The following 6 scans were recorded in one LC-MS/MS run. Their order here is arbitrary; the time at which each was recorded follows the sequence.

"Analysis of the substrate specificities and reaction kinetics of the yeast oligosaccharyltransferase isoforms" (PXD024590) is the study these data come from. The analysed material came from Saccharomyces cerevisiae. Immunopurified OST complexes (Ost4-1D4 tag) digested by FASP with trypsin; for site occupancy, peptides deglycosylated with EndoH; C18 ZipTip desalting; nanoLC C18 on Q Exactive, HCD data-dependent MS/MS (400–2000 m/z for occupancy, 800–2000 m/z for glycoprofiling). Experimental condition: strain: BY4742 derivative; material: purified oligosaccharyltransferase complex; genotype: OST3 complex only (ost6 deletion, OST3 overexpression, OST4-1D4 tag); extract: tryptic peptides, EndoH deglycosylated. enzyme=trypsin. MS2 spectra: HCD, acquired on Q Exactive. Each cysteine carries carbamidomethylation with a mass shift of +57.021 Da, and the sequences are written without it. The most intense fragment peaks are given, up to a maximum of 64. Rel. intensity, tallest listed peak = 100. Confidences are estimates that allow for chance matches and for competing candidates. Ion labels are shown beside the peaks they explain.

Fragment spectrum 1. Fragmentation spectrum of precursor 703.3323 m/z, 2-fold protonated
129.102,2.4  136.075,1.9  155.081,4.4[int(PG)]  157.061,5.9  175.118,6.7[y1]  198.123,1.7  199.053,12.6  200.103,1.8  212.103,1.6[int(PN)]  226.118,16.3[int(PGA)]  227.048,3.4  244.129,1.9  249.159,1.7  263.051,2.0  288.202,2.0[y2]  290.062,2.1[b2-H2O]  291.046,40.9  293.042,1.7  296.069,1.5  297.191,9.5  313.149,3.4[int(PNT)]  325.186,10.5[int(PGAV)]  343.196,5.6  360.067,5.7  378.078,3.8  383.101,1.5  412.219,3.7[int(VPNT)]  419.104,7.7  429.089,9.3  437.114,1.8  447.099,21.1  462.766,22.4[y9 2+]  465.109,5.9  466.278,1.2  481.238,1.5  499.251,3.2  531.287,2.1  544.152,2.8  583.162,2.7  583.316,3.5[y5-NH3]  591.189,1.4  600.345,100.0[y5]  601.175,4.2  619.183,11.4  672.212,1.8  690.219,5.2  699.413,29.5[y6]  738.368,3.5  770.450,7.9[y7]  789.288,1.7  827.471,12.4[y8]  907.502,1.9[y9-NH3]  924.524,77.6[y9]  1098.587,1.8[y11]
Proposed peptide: CM(ox)SSPGAVPNTIR
Probability correct: 0.99
Elution time: 51.7 minutes

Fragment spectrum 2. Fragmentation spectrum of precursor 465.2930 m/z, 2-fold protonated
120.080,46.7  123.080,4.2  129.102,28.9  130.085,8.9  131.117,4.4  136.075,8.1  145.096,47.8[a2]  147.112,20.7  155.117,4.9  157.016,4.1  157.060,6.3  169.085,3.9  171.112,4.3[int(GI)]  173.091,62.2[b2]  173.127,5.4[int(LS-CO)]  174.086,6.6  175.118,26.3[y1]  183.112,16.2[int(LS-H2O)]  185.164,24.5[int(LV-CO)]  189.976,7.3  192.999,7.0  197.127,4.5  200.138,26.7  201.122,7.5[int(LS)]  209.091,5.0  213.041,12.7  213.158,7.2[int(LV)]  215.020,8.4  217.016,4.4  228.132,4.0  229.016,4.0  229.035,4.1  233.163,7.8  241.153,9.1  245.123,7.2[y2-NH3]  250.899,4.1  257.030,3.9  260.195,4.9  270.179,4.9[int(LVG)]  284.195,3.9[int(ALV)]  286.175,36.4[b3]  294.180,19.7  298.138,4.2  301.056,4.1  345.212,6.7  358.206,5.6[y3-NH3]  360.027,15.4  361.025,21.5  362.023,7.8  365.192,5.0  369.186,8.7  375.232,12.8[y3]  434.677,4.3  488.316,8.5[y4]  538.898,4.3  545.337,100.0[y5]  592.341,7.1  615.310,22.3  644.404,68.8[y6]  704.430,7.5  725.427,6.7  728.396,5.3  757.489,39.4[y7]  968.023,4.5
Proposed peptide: TALVGILSR
Probability correct: 0.99
Elution time: 58.4 minutes

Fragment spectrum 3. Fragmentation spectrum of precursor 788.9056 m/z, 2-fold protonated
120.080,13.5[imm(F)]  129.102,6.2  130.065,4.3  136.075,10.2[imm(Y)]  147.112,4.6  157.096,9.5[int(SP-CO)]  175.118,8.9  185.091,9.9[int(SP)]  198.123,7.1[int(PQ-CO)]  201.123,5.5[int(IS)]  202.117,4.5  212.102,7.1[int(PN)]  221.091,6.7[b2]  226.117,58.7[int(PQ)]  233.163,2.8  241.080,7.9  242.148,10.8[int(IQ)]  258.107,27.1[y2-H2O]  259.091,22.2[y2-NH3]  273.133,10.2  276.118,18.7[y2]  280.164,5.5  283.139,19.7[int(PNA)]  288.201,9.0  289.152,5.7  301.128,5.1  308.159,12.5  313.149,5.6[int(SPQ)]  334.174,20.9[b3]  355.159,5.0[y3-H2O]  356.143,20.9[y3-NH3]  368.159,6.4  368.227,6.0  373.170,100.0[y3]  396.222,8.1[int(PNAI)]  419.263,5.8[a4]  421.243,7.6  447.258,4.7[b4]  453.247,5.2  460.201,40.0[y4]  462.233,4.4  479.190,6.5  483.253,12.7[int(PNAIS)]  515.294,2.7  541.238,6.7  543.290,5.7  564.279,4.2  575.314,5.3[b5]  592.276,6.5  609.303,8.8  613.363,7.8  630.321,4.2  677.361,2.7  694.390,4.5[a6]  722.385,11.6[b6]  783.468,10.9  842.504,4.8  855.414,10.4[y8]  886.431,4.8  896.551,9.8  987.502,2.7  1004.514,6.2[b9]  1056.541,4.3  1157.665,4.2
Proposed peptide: YGIIQFPNAISPQE
Probability correct: 0.99
Elution time: 92.3 minutes

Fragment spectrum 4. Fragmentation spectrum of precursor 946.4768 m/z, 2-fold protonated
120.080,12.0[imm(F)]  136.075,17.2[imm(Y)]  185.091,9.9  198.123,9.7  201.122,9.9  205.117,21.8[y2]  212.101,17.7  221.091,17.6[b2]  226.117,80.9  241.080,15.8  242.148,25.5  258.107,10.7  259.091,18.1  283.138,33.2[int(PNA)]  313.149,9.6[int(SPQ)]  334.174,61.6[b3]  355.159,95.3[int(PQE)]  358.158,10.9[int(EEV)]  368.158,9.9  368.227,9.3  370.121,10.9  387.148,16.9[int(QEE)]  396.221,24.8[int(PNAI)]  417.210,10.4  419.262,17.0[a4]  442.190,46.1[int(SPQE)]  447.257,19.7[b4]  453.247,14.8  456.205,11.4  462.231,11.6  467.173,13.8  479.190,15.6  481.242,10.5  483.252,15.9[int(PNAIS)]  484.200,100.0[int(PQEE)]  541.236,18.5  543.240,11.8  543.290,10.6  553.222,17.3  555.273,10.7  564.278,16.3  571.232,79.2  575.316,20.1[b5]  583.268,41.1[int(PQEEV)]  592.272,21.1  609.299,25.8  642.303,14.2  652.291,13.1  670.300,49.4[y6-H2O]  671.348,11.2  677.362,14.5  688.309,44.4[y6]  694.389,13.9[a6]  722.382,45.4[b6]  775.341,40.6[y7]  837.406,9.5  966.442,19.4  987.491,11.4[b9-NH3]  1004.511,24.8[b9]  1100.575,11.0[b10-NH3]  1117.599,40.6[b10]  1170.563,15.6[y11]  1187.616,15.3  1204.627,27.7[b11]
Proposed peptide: YGIIQFPNAISPQEEVS
Probability correct: 0.99
Elution time: 92.8 minutes

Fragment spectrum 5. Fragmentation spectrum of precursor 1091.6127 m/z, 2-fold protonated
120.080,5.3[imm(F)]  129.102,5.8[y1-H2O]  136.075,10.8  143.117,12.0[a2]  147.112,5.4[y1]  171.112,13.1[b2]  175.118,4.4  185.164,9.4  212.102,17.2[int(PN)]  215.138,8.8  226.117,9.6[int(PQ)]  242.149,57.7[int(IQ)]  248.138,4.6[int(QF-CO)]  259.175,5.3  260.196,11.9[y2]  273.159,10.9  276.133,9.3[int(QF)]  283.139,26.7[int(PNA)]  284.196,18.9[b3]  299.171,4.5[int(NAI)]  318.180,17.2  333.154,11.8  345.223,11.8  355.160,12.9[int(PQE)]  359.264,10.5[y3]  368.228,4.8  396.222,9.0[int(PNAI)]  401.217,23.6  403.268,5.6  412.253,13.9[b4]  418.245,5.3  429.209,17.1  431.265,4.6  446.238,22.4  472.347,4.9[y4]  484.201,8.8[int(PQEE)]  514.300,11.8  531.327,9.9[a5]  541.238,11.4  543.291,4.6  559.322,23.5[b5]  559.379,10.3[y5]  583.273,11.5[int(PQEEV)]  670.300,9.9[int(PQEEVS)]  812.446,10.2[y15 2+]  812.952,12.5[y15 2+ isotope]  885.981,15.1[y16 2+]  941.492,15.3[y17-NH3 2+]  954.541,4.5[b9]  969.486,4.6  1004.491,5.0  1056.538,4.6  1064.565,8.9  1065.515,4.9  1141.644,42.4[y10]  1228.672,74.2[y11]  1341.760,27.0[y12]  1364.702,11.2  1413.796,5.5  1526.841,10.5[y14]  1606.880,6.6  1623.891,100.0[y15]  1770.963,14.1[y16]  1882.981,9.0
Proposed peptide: GIIQFPNAISPQEEVSLVIK
Probability correct: 0.99
Elution time: 92.4 minutes

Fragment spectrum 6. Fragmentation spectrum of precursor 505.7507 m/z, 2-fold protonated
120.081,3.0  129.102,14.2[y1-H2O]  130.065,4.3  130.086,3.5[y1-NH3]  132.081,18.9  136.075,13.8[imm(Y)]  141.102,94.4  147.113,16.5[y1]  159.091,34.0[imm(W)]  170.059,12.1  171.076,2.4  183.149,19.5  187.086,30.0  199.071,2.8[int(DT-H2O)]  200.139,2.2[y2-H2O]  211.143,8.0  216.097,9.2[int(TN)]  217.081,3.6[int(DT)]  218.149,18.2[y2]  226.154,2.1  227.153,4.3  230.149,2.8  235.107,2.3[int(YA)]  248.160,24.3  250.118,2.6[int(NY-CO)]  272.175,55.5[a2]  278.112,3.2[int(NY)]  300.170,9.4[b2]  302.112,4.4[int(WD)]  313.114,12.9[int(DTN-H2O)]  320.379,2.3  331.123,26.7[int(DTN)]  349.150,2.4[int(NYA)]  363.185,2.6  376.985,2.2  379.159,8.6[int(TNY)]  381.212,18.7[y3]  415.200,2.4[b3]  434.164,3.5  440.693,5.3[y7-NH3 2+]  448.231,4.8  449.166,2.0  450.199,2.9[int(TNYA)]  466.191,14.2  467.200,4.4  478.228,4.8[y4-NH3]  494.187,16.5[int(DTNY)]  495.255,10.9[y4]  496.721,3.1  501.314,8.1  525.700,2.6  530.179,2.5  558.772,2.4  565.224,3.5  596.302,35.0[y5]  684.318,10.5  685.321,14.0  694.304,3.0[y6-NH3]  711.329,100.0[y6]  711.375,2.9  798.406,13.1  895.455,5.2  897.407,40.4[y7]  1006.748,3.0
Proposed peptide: LWDTNYAK
Probability correct: 0.99
Elution time: 40.9 minutes